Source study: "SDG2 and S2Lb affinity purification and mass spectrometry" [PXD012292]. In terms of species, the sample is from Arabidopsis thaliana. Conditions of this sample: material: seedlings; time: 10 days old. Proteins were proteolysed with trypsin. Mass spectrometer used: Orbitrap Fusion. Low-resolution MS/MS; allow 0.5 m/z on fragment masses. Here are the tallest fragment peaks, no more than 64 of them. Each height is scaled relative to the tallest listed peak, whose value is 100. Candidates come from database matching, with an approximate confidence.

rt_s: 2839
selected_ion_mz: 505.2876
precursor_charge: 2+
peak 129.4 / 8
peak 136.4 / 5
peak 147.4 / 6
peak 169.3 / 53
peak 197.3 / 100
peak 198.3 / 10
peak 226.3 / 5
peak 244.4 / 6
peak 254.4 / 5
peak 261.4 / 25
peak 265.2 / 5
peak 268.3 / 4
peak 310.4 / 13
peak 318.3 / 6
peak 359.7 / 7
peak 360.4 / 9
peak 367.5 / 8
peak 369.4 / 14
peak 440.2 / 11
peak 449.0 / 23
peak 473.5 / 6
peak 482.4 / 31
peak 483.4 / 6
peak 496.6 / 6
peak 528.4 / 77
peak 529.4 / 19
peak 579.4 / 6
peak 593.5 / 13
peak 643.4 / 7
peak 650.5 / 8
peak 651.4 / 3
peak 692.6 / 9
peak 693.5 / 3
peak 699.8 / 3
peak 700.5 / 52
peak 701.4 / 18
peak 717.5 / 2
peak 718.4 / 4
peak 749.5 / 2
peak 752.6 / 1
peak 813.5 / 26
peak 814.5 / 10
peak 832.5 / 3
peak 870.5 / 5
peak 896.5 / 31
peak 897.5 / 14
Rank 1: (+26)-IGLGDPAVNK - 0.85
Calculated monoisotopic mass: 1008.5604 Da; Mass error: +0.2 ppm; Bonds covered: 9 of 9; Neutral mass: 1008.561 Da; Order not shown by the fragments: none
Annotated peaks: 197.3 [b2] | 528.4 [y5] | 169.3 [a2] | 700.5 [y7] | 482.4 [b5] | 813.5 [y8] | 261.4 [y2] | 529.4 [y5 iso1] | 701.4 [y7 iso1] | 310.4 [b3] | 814.5 [y8 iso1] | 360.4 [y3] | 129.4 [y1-H2O] | 367.5 [b4] | 650.5 [b7] | 643.4 [y6] | 483.4 [b5 iso1] | 244.4 [y2-NH3] | 147.4 [y1] | 579.4 [b6] | 496.6 [p-H2O++] | 870.5 [y9] | 651.4 [b7 iso1] | 749.5 [b8]